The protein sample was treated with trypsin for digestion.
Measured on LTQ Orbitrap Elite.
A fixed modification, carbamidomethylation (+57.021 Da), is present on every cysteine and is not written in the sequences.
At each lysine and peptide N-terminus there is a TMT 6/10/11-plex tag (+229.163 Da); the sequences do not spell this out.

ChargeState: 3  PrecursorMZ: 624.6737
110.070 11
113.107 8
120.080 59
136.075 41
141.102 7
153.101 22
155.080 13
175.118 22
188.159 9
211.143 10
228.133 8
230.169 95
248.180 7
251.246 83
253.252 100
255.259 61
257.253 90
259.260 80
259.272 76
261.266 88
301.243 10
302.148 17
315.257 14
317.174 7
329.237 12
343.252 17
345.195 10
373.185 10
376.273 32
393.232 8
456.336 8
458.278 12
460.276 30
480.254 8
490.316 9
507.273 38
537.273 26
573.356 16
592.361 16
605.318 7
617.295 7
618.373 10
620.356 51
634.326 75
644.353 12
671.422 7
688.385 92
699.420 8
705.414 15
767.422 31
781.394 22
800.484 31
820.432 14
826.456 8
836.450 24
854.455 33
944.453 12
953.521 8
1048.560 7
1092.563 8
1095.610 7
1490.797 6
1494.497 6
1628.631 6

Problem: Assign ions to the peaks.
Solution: y(1) 376.27, y(2) 490.32, y(3) 618.37, y(5) 820.43, b(1) 393.23, b(2) 507.27, b(3) 620.36, b(4) 767.42, b(5) 854.46, b(6) 953.52, b(5)-H2O 836.45, a(3) 592.36, a(5) 826.46, Imm-F 120.08, Imm-Y 136.08, cleaved tag 230.17

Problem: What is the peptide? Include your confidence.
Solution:
  YNIFSVVSDQNK, probability 98%